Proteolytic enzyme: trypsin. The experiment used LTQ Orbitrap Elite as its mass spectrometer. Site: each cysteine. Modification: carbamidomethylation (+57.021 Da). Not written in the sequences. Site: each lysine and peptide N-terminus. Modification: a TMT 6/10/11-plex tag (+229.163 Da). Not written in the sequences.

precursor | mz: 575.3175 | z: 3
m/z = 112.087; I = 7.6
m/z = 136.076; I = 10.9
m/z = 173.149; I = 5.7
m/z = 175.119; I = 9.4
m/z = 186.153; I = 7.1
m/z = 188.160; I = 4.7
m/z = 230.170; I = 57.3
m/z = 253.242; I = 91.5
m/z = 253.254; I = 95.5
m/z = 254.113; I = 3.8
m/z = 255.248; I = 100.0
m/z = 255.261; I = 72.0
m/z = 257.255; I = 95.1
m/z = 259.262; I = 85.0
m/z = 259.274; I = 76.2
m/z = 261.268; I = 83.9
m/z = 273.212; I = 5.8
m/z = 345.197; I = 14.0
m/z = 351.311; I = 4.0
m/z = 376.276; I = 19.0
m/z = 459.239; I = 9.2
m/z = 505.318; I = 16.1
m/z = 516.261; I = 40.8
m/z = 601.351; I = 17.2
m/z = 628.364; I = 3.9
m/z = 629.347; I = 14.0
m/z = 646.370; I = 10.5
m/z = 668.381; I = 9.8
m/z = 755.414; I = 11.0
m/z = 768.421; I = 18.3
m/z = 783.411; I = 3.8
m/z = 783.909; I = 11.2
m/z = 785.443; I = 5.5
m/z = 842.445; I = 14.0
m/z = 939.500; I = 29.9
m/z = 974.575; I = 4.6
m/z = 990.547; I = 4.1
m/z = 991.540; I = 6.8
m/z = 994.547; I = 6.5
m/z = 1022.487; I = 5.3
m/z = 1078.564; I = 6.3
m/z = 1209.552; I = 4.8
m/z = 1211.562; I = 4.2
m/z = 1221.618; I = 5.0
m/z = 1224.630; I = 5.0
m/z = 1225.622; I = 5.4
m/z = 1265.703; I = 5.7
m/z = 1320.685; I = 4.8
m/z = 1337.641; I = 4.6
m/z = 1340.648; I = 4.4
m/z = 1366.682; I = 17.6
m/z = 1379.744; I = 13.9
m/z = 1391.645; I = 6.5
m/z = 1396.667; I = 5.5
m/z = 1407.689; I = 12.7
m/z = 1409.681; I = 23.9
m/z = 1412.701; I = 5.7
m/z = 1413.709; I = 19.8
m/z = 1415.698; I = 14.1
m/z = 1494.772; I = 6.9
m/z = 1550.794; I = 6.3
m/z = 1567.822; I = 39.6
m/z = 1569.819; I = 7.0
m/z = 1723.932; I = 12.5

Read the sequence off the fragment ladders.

The precursor sits at m/z 575.3175 with charge 3+, so the neutral mass is 1722.931 Da.

y series, reading in from the C-terminus, initial value water plus a proton (19.018):
y1 376.276: +357.258 = K(+229.16)
y2 505.318: +129.042 = E
y3 668.381: +163.063 = Y
y4 755.414: +87.033 = S
y5 842.445: +87.031 = S
y6 939.500: +97.055 = P
y(n) 1265.703: +326.203 = residues left unassigned
y(n) 1379.744: +114.041 = N
Subtracting the last y ion from MH+: 344.19 = D with the terminal +229.16

b series | from N-terminus | start H+ (1.007):
b1 345.197: +344.190 = D with the terminal +229.16
b2 459.239: +114.042 = N
b3 516.261: +57.022 = G
b4 629.347: +113.086 = L/I
b5 785.443: +156.096 = R

Peptide matched to the spectrum: DNGIRPSSYEK, computed mass 1722.931 Da. The masses do not tell L from I, so that choice is not read from the ladders.

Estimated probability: 99%
Annotated peaks: 112.09 imm. R-NH3 | 136.08 imm. Y | 230.17 whole tag | 345.20 b1 | 376.28 y1 | 459.24 b2 | 505.32 y2 | 516.26 b3 | 601.35 a4 | 629.35 b4 | 668.38 y3 | 755.41 y4 | 768.42 b5-NH3 | 785.44 b5 | 842.45 y5 | 939.50 y6 | 1078.56 y7-NH3 | 1265.70 y9 | 1379.74 y10 | 1723.93 parent